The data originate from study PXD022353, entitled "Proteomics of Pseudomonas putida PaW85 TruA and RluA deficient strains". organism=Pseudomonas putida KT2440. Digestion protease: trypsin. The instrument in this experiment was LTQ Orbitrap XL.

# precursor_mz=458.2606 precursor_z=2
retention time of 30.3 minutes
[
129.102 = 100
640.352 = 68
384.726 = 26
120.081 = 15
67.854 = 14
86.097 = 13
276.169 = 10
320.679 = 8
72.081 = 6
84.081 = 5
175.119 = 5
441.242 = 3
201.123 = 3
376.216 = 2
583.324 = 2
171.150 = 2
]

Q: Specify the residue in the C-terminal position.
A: R (arginine).

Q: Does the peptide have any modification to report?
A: No reportable modification.

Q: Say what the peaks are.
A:
- 175.119: y1
- 583.324: y5
- 384.726: y7^2
- 276.169: b2
- 640.352: b6
- 320.679: b6^2
- 376.216: y7-NH3^2
- 84.081: immonium K-NH3
- 86.097: immonium L/I
- 120.081: immonium F

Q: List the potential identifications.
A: FKGGHITR
ID confidence: 99%
Could also be: none